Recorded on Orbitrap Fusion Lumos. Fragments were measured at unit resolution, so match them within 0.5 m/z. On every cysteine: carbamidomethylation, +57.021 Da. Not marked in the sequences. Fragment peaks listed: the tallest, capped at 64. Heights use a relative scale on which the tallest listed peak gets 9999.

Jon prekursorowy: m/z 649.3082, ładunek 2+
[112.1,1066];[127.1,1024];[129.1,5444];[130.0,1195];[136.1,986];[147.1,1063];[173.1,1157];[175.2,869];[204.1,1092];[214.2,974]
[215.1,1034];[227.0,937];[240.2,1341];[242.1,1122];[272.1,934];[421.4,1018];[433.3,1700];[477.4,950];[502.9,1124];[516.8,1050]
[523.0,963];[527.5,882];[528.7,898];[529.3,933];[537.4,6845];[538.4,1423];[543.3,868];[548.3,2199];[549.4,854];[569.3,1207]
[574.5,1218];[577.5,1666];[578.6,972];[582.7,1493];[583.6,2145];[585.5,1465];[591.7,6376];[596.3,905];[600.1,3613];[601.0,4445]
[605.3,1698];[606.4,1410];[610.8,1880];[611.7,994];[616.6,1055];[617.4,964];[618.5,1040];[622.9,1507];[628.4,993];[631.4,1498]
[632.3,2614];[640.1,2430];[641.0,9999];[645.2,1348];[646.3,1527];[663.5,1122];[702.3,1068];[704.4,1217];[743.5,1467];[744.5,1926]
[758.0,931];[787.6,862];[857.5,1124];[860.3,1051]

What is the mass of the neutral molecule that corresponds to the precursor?
The expression (m/z − 1.00728) × 2 evaluates to 1296.602 Da.

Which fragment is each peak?
175.2: y1 | 214.2: a2 | 242.1: b2 | 272.1: y2 | 537.4: y5 | 538.4: y5 isotope | 585.5: y10²⁺ | 600.1: p-H3PO4²⁺ | 704.4: y6 | 743.5: y7-H3PO4 | 857.5: y8-H3PO4 or b8-H3PO4

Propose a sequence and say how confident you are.
#1 QLTNHS(ph)PPAPR (prob. 99%)

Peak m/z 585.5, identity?
The ion at m/z 585.5 is y10²⁺, corresponding to the last 10 residues (LTNHSPPAPR), charge 2+.

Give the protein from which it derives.
Regulating synaptic membrane exocytosis protein 1 (RIMS1, Q86UR5), residues 443 to 453.